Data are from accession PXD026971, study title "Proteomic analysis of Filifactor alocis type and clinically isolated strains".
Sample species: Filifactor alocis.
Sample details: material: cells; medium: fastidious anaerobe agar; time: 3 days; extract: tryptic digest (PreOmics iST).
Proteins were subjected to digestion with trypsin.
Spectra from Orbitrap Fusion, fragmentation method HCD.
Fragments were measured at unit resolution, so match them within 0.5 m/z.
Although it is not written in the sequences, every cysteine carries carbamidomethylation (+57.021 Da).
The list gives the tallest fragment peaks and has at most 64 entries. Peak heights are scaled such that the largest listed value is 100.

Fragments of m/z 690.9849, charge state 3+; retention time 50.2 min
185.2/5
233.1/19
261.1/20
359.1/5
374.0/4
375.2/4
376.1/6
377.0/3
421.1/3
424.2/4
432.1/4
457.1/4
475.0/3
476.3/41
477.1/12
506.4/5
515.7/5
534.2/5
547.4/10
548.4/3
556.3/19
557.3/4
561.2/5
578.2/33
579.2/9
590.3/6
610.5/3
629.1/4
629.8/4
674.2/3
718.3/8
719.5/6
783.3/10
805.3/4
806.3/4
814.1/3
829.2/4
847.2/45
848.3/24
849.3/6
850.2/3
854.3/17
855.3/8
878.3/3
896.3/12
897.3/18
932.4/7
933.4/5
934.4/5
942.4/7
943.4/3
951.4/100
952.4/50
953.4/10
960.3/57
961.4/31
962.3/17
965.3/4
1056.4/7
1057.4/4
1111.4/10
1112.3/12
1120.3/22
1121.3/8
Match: KPM[+15.9949]TEDEICPYITTNDK
Certainty: almost certain
PTMs: oxidation on M3
Formula: C87H139N21O33S2
Precursor error: +2.1 ppm
Matched intensity: 64%
Protein match: Copper amine oxidase domain protein (HMPREF0389_01545, D6GTV6)
Taxon: Filifactor alocis
Fragment assignments: y3 376.1, y4 477.1, y5 578.2, y7 854.3, y8 951.4, y8²⁺ 476.3, y9 1111.4, y9²⁺ 556.3, b6 718.3, b7 847.2, b7²⁺ 424.2, b8 960.3, b9 1120.3, y3-NH3 359.1, y6-NH3 674.2, b4-NH3 457.1, b15-H2O²⁺ 896.3, y5 13C 579.2, y7 13C 855.3, y8 13C 952.4, b8 13C 961.4, b9 13C 1121.3